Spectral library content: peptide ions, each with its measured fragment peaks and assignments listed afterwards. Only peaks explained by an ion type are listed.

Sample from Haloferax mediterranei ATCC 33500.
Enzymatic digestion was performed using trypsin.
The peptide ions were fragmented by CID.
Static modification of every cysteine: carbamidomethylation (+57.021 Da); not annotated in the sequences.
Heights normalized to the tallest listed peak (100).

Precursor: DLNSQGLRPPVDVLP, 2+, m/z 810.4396
70.064   16 <immonium P>; 72.079   22 <immonium V>; 86.097   30 <immonium L/I>; 116.070   60 <y1>; 186.086   9 <internal QG>; 229.156   38 <y2>; 343.158   10 <b3>; 409.206   11 <internal PPVD>;
508.275   13 <internal PPVDV>; 621.362   10 <y6-H2O>; 638.327   10 <b12-NH3++>; 646.830   35 <b12++>; 687.853   8 <b13-NH3++>; 696.364   100 <b13++>; 710.340   8 <b7-H2O>; 728.360   9 <b7>;
752.912   27 <b14++>; 753.410   44 <b14++ isotope>; 884.458   31 <b8>; 1062.629   9 <y10>; 1391.735   20 <b13>; 1504.811   11 <b14>
Est. probability: 99%